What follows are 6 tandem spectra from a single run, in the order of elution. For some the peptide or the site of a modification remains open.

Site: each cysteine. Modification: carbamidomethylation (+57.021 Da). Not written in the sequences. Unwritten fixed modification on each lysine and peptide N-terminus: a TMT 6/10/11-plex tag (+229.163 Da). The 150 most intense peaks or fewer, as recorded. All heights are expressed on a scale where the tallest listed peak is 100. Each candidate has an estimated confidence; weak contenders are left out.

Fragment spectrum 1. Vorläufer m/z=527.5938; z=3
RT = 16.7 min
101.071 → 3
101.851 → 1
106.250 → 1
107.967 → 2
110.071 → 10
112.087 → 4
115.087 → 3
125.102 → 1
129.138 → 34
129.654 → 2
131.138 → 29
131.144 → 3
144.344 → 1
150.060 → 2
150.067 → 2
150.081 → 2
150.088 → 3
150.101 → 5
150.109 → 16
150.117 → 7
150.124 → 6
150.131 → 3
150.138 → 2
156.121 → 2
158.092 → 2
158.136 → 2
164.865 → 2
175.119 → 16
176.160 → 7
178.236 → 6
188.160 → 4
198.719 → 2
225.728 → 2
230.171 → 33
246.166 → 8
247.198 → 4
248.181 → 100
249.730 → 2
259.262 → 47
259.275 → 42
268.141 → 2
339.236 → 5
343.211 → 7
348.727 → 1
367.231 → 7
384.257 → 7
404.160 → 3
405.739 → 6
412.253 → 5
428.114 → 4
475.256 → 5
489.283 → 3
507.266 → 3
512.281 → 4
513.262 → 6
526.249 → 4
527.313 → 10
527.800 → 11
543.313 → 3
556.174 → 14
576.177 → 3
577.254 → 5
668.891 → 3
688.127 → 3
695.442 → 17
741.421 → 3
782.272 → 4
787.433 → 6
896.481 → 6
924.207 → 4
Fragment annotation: -
Likeliest peptide: unknown

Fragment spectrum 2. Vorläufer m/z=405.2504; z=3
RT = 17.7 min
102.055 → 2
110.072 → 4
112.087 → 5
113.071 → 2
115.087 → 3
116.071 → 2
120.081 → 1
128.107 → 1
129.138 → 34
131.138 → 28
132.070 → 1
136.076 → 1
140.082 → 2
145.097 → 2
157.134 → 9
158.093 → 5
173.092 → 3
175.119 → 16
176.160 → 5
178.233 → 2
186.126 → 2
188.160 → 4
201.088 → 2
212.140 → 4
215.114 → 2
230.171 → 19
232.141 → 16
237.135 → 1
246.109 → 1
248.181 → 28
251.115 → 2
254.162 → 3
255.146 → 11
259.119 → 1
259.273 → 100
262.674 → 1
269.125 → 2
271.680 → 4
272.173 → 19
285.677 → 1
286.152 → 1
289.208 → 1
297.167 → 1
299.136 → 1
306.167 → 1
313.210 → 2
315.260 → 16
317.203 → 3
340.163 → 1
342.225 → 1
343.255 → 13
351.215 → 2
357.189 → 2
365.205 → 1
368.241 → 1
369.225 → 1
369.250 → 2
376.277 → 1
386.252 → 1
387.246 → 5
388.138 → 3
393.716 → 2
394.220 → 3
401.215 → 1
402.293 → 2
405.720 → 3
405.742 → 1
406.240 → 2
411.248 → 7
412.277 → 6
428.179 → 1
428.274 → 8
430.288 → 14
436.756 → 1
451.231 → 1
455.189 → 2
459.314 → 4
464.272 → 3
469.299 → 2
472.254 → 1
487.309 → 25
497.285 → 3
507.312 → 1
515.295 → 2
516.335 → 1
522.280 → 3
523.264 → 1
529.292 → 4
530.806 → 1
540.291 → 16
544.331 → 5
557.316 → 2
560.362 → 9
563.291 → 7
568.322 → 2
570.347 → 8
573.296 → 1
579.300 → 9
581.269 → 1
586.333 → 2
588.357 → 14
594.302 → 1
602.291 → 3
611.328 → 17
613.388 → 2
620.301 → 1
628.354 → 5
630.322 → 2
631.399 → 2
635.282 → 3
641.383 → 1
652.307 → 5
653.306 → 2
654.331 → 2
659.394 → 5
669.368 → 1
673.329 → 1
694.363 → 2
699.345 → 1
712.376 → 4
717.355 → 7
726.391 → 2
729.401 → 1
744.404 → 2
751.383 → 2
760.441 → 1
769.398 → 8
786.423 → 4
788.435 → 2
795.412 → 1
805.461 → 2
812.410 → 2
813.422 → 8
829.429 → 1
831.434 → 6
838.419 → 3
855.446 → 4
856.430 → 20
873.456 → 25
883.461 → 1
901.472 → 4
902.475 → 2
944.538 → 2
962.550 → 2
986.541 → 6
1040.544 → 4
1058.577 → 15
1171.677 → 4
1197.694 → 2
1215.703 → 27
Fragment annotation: -
Likeliest peptide: unassigned
Some peaks fit a peptide that may have been co-isolated: LSGTAERPR [z=3] - y1 175.119, y2 272.173, y3 428.274, b2 430.288, b3 487.309, y4 557.316, b4 588.357, y5 628.354, b5 659.394, y6 729.401, y7 786.423, b6 788.435, y8 873.456, b7 944.538

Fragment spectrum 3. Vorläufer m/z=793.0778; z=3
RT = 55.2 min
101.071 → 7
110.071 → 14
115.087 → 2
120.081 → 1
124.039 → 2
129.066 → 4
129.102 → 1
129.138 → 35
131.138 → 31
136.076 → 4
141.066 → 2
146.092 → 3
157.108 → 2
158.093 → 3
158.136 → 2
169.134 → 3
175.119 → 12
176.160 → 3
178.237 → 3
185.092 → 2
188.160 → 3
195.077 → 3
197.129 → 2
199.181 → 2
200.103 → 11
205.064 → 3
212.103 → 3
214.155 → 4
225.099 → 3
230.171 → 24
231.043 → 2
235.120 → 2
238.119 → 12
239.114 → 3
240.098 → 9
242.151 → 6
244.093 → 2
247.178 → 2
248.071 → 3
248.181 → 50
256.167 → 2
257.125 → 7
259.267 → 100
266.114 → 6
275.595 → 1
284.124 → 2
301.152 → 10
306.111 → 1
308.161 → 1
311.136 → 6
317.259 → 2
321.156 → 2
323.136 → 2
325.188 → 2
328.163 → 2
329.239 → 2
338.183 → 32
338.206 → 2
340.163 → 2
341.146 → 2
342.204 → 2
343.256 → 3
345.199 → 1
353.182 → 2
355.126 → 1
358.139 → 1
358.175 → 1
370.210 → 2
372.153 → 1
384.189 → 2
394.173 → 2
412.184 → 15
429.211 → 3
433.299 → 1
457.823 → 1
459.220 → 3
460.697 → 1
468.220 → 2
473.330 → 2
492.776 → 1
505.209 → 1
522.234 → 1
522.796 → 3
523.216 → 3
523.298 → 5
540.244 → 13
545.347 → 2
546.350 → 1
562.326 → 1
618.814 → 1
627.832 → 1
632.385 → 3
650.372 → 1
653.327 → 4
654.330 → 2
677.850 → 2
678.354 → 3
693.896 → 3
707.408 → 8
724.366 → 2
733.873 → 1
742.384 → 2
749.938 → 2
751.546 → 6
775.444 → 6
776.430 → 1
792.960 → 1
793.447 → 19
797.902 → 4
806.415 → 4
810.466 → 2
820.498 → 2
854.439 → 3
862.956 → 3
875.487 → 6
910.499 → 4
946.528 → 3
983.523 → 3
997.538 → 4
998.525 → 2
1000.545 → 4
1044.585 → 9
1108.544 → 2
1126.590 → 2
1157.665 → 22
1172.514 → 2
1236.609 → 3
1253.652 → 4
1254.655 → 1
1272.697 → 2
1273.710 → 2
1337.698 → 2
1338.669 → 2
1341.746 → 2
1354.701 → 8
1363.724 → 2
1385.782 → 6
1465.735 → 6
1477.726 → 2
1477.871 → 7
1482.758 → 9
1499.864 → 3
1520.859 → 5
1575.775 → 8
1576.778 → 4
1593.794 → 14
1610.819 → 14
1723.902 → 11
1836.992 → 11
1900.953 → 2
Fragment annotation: -
Likeliest peptide: no confident match

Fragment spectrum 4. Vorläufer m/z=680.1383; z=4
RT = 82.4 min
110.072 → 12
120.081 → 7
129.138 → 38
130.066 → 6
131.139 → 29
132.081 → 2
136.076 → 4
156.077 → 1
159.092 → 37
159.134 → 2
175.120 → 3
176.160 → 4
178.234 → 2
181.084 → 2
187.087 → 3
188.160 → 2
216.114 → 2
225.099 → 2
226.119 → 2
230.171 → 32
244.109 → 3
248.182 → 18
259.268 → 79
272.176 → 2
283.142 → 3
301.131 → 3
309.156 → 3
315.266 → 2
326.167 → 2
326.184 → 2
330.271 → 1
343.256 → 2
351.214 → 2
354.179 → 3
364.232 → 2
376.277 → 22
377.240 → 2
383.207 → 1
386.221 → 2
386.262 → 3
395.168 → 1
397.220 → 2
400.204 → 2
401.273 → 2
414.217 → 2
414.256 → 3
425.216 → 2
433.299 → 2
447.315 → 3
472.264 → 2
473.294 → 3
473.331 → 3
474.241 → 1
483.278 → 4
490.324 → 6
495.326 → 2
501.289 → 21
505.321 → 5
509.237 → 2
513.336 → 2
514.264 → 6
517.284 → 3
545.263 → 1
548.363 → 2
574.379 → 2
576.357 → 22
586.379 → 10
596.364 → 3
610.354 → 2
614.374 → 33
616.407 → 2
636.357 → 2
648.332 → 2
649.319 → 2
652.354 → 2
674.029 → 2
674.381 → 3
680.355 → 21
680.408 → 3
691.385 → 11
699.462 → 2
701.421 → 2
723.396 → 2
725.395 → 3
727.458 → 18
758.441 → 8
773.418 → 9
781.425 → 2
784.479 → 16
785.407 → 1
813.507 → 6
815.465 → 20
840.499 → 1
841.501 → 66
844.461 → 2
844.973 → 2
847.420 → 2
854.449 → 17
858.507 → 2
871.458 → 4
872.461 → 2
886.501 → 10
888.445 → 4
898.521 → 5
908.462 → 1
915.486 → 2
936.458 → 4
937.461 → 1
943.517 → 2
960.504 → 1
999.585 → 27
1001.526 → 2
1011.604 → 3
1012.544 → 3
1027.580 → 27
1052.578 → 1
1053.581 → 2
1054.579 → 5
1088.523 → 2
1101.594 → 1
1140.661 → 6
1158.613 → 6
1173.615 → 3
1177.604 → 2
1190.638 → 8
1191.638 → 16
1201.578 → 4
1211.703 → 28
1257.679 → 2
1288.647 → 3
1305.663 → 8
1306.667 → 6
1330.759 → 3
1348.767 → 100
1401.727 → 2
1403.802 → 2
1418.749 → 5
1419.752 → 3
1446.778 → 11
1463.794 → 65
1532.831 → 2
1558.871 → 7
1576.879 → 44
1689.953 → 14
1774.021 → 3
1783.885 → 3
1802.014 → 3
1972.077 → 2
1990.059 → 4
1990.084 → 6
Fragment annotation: -
Likeliest peptide: no confident match

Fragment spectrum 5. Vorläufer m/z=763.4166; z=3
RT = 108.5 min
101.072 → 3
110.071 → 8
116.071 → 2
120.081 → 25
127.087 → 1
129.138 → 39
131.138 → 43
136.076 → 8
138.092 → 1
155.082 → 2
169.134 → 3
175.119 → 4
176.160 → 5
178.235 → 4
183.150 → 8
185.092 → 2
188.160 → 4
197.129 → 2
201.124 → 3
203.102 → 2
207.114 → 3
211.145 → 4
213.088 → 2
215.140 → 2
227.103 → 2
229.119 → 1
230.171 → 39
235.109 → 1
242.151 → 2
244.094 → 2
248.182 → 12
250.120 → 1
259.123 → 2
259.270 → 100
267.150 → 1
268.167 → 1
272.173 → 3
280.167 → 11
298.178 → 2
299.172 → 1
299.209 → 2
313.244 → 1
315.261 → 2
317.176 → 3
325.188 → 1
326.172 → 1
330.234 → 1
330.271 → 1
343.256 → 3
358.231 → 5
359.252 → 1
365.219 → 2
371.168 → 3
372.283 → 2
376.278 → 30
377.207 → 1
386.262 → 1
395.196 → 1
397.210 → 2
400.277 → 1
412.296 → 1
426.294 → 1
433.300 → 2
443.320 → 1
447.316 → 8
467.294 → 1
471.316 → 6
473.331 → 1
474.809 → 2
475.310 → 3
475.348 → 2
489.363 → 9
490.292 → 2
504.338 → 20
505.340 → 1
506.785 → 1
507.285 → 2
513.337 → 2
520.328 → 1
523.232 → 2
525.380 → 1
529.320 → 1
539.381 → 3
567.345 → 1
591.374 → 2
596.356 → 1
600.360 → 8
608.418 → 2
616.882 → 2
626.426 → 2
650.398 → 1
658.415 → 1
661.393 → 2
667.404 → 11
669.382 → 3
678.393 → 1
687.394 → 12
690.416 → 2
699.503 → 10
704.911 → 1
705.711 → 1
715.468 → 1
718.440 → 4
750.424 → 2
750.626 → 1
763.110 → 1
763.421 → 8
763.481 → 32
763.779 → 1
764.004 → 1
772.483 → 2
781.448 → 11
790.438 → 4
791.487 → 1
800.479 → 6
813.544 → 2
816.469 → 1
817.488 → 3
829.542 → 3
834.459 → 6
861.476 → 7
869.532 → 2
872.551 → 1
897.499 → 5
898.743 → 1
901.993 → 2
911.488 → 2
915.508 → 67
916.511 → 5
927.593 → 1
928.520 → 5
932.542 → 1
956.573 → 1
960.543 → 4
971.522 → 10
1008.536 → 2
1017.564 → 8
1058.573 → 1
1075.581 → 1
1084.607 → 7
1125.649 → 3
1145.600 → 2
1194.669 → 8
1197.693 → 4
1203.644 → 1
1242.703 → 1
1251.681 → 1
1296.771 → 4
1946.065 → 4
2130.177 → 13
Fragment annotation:
immonium Q	101.072
immonium F	120.081
reporter	129.138
reporter	131.138
immonium Y	136.076
cleaved tag	230.171
int PLS-H2O	280.167
int PLS	298.178
int LDP	326.172
a1	330.234
b1	358.231
y1-NH3	359.252
y1	376.278
a2	443.320
y2	447.316
b2	471.316
y3	504.338
y3 M+1	505.340
b3	600.360
y4	667.404
b4-H2O	669.382
b4	687.394
a5	772.483
y5	781.448
b5	800.479
b6-H2O	897.499
y6-NH3	911.488
b6	915.508
b6 M+1	916.511
y6	928.520
y7	1075.581
b8	1125.649
y8-NH3	1145.600
b9-H2O	1194.669
Likeliest peptide: QIESLDPLSFFNYGAK isolated at M+1 [90%]
Modifications: only the fixed ones | Calculated mass: 2286.2302 Da | Explained intensity: 48%

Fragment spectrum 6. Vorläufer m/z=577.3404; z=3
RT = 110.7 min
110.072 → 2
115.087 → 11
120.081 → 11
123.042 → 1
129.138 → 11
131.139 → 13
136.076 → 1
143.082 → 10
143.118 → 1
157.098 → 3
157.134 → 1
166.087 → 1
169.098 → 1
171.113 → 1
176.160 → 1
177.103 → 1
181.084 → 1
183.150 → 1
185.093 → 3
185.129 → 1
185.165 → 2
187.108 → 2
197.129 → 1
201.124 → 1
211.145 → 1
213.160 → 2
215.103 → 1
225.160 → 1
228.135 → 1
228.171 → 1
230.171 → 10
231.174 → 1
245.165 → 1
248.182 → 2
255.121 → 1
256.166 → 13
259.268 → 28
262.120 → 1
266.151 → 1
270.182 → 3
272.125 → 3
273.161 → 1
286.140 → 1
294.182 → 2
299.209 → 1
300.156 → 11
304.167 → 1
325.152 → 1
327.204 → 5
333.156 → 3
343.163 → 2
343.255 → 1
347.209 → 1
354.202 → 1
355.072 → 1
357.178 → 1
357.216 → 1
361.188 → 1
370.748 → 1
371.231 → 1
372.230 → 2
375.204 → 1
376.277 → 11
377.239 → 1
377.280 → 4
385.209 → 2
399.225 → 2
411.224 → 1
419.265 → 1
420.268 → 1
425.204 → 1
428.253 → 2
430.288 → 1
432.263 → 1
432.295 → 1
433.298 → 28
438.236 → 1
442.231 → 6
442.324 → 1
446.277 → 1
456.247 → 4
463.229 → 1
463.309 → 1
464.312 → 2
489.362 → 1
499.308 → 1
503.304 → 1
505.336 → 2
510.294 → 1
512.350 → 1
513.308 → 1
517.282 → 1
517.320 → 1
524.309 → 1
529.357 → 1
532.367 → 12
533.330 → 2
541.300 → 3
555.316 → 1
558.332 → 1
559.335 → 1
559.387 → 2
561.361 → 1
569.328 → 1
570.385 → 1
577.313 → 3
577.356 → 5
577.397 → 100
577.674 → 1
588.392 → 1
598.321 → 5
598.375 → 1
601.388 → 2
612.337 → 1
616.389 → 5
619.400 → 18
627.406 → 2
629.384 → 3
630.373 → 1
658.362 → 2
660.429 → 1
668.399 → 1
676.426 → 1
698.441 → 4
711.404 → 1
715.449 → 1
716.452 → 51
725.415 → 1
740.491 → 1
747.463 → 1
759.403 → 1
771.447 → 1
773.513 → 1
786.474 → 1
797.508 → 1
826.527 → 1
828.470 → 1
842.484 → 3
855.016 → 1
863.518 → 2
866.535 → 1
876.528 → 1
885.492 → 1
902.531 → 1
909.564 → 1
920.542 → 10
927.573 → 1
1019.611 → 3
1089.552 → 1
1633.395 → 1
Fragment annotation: -
Likeliest peptide: unassigned

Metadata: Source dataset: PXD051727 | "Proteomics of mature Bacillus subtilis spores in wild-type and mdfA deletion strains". Taxonomy: Bacillus subtilis PY79. Proteins were digested with trypsin. Instrument for these spectra: Orbitrap Fusion.